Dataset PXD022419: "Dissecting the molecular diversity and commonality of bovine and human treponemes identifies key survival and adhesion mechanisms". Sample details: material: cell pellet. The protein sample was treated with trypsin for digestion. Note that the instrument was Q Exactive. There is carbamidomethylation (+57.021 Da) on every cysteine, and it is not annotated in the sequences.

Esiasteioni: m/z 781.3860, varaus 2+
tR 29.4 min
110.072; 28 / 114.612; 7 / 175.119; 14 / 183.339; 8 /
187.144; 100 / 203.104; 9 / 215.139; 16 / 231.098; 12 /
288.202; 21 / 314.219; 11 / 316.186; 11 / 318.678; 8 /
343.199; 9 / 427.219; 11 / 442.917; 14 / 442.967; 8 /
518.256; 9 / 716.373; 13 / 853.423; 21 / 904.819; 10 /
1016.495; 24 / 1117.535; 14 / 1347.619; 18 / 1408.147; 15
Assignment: TITETYHNNAELR
How sure: near certain, 99%
Chemical formula: C66H104N20O24; Cleavages seen: 8 of 12; Protein match: Membrane iron-sulfur containing protein FtrD-like domain-containing protein (HMPREF9195_02239, A0AA87NK87); Protein positions: 204-216
Matched peaks: y1 +R = 175.119; y2 +L = 288.202; y6 = 716.373; y7 +H = 853.423; y7²⁺ = 427.219; y8 +Y = 1016.495; y9 +T = 1117.535; y11 +TE = 1347.619; b2 +TI = 215.139; b3 +T = 316.186; a2 = 187.144; int TE-CO = 203.104; int TE = 231.098; imm(H) = 110.072